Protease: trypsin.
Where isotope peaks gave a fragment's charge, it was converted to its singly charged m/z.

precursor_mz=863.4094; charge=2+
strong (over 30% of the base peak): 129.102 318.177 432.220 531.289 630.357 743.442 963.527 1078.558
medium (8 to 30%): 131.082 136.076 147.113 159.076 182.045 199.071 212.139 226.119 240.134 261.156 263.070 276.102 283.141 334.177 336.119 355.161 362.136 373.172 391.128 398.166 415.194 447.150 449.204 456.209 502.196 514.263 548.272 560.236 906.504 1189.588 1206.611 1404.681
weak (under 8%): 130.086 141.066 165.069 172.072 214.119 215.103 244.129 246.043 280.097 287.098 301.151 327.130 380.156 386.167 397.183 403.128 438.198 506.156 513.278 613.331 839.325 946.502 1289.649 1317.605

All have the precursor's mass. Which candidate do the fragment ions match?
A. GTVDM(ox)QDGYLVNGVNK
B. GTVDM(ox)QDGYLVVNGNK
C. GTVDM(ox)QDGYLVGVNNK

Choice B, GTVDM(ox)QDGYLVVNGNK. Ion matches (b and y): 11 for A, 13 for B and 11 for C.

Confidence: confident, 99%
Peaks accounted for: 129.102: y1-18, 130.086: y1-17, 131.082: a2, 136.076: imm Y, 141.066: b2-18, 147.113: y1, 159.076: b2, 172.072: internal NG, 214.119: internal VN, 215.103: internal VD, 240.134: b3-18, 244.129: y2-17, 261.156: y2, 263.070: internal DM(ox), 276.102: internal M(ox)Q, 301.151: y3-17, 318.177: y3, 334.177: internal GYL, 336.119: internal DGY, 355.161: b4-18, 362.136: internal VDM(ox), 373.172: b4, 391.128: internal DM(ox)Q, 415.194: y4-17, 432.220: y4, 449.204: internal DGYL, 456.209: b5-64, 502.196: b5-18, 506.156: internal DM(ox)QD, 514.263: y5-17, 531.289: y5, 613.331: y6-17, 630.357: y6, 743.442: y7, 906.504: y8, 946.502: y9-17, 963.527: y9, 1078.558: y10, 1189.588: y11-17, 1206.611: y11, 1289.649: y12-64, 1404.681: y13-64